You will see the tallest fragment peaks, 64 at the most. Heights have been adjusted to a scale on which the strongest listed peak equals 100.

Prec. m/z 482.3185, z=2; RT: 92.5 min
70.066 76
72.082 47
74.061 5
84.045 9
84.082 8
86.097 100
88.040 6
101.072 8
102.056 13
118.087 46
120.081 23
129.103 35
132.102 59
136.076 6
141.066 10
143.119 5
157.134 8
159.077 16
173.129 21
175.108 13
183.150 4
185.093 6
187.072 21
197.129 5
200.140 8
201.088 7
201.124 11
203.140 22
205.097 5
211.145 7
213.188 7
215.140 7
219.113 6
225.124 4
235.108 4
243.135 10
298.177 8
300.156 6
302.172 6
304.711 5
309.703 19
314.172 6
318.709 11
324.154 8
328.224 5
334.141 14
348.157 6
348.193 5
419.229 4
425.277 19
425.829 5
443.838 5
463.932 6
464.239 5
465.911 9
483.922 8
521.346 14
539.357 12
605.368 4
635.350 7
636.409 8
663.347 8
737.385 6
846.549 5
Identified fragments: immonium P = 70.066, immonium V = 72.082, immonium K-NH3 = 84.082, immonium L/I = 86.097, y1+ = 118.087, int. LS-CO = 173.129, int. LP-CO = 183.150, int. SP = 185.093, int. LS = 201.124, int. LP = 211.145, int. PLS = 298.177, b6-H2O++ = 309.703, b6++ = 318.709, y3+ = 328.224, y4+ = 425.277, b5-H2O+ = 521.346, b5+ = 539.357, int. PLSPPL = 605.368, b6+ = 636.409, b8+ = 846.549
Candidate: KLPLSPPLV (probable, 90%)
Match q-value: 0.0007
Protein: Molybdopterin synthase catalytic subunit (MOCS2, O96007)
Position in protein: 16-24
Observed mass: 962.622 Da
Order not fixed by the main ion series: K1-S5, P7-L8

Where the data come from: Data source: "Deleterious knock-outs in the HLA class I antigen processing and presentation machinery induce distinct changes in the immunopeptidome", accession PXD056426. The sample analysed here came from Homo sapiens. The sample: strain: HAP1; material: cultured cells; extract: HLA class I immunopeptides (W6/32 immunoprecipitation). Proteolytic digestion was not part of the sample preparation. Which instrument and fragmentation? Q Exactive HF and HCD.